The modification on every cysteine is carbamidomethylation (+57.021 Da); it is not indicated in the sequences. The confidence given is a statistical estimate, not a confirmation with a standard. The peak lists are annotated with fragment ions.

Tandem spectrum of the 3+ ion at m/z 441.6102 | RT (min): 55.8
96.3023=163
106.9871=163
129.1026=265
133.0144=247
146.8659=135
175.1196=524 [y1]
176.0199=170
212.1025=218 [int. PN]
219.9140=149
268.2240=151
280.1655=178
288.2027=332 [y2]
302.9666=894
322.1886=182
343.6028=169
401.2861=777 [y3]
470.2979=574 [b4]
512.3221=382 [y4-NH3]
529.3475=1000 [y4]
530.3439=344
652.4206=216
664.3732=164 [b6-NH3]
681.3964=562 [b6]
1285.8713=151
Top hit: KVLEPNIQLIR
Est. probability: 99%
Other candidates: n/a
PTMs: none | Formula: C60H107N17O16 | Error: +0.5 ppm | Intensity explained: 56% | Protein: Zinc finger and BTB domain-containing protein 39 (ZBTB39, O15060) | Neutral mass: 1321.809 Da | Stretches of unproven order: K1-E4, P5-N6

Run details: The sample analysed here came from Homo sapiens. Experimental condition: strain: HEK293; material: cells; extract: FLAG immunoprecipitation. Digested with trypsin. The measurements used Q Exactive HF as the mass spectrometer and HCD for fragmentation.